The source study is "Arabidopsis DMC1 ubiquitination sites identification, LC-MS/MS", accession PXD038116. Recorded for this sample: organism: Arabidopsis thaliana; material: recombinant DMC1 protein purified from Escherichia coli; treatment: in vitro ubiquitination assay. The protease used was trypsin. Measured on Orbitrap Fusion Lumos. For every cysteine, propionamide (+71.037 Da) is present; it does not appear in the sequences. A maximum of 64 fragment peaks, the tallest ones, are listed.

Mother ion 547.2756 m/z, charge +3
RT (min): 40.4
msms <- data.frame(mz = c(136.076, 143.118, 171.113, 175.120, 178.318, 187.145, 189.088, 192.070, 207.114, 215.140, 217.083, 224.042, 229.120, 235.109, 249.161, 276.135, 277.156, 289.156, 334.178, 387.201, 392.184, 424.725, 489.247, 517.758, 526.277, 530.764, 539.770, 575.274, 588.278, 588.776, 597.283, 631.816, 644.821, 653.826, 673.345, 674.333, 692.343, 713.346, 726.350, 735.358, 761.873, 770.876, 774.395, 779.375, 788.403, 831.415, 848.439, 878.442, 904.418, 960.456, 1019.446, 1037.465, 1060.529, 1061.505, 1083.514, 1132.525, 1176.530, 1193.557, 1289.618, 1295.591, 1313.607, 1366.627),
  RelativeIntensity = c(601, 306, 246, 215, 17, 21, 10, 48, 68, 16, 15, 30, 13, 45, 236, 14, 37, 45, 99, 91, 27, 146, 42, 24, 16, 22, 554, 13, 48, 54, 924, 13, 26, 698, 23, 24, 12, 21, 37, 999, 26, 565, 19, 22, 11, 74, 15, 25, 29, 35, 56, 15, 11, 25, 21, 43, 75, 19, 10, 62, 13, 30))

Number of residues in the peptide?
It contains 14 residues.

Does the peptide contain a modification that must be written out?
No, there is none to report.

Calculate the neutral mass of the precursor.
Taking the proton mass 1.00728 off the m/z and then multiplying by 3 gives 1638.805 Da.

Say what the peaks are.
175.120 (y1+ +R), 387.201 (y3+ +PD), 848.439 (y7+), 424.725 (y7++), 489.247 (y8++ +E), 539.770 (y9++ +T), 1193.557 (y10+ +D), 597.283 (y10++), 653.826 (y11++ +I), 735.358 (y12++ +Y), 770.876 (y13++ +A), 171.113 (b2+ +VA), 334.178 (b3+ +Y), 526.277 (y4-NH3+), 673.345 (y5-NH3+), 774.395 (y6-NH3+), 831.415 (y7-NH3+), 960.456 (y8-NH3+), 1060.529 (y9-H2O+), 1061.505 (y9-NH3+), 530.764 (y9-H2O++), 1176.530 (y10-NH3+), 588.278 (y10-H2O++), 588.776 (y10-NH3++), 1289.618 (y11-NH3+), 644.821 (y11-H2O++), 726.350 (y12-H2O++), 761.873 (y13-H2O++), 143.118 (a2+), 189.088 (internal-DT-CO), 207.114 (internal-AY-CO), 217.083 (internal-DT), 229.120 (internal-ID), 235.109 (internal-AY), 249.161 (internal-YI-CO), 277.156 (internal-YI), 392.184 (internal-YID), 136.076 (Imm-Y)

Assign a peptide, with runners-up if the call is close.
{"VAYIDTEGTFRPDR": "99%"}

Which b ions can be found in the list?
b2 and b3.

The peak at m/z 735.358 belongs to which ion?
The identity of the m/z 735.358 peak is y12++: the last 12 residues (YIDTEGTFRPDR), charge 2+.

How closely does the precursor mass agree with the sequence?
The calculated m/z equals 547.2740; accordingly, the error equals +2.9 ppm.